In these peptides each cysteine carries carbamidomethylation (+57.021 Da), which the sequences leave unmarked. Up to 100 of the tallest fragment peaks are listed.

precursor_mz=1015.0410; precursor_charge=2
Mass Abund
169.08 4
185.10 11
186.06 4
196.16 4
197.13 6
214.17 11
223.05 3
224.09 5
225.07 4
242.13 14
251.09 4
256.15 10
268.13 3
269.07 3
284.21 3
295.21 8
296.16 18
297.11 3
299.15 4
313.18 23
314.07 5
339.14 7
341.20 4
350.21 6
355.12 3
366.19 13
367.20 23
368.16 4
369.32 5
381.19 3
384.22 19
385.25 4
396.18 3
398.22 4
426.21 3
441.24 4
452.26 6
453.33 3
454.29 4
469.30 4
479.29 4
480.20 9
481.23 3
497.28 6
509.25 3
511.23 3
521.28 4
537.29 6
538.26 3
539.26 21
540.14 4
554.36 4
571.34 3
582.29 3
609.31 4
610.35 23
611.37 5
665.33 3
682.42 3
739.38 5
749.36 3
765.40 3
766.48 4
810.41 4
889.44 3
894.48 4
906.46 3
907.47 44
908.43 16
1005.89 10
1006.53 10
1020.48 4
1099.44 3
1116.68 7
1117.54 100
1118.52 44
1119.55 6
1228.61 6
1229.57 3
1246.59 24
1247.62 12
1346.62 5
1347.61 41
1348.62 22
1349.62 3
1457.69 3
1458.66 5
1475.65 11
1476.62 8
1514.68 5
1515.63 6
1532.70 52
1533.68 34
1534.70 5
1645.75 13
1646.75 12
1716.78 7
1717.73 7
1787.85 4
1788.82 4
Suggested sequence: QLAALGQTEPLPAEAPWAR[Label:13C(6)15N(4)] - confident, 99%
Formula: C85[13C]6H143N21[15N]4O27
Explained intensity: 81%
Backbone bonds with an ion: 16 of 18
Source protein: Rho guanine nucleotide exchange factor 2 (ARHGEF2, Q92974)
Precursor neutral mass: 2028.067 Da
Order taken from the database: Q1-L2, P16-W17
Matched peaks:
  185.10 y1+
  214.17 a2+
  224.09 b2-H2O+
  242.13 b2+
  256.15 y2+
  295.21 b3-H2O+
  296.16 b3-NH3+
  313.18 b3+
  366.19 b4-H2O+
  367.20 b4-NH3+
  368.16 b4-NH3+ isotope
  384.22 b4+
  385.25 b4+ isotope
  469.30 a5+
  479.29 b5-H2O+
  480.20 b5-NH3+
  481.23 b5-NH3+ isotope
  497.28 b5+
  521.28 y4-H2O+
  537.29 b6-NH3+
  539.26 y4+
  540.14 y4+ isotope
  554.36 b6+
  610.35 y5+
  611.37 y5+ isotope
  665.33 b7-NH3+
  682.42 b7+
  739.38 y6+
  765.40 b8-H2O+
  766.48 b8-NH3+
  810.41 y7+
  889.44 y8-H2O+
  907.47 y8+
  908.43 y8+ isotope
  1005.89 precursor-H2O++
  1020.48 y9+
  1117.54 y10+
  1118.52 y10+ isotope
  1228.61 y11-H2O+
  1246.59 y11+
  1247.62 y11+ isotope
  1347.61 y12+
  1348.62 y12+ isotope
  1457.69 y13-H2O+
  1458.66 y13-NH3+
  1475.65 y13+
  1476.62 y13+ isotope
  1514.68 y14-H2O+
  1515.63 y14-NH3+
  1532.70 y14+
  1533.68 y14+ isotope
  1645.75 y15+
  1646.75 y15+ isotope
  1716.78 y16+
  1717.73 y16+ isotope
  1787.85 y17+
  1788.82 y17+ isotope

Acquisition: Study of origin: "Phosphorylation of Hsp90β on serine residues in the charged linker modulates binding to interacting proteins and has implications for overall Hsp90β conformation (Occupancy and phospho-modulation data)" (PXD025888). The sample was prepared from Homo sapiens. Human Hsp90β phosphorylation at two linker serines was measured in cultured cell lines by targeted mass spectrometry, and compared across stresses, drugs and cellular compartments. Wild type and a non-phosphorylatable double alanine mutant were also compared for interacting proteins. Which instrument? Orbitrap Fusion. MS2 resolution: low (0.5 m/z tolerance).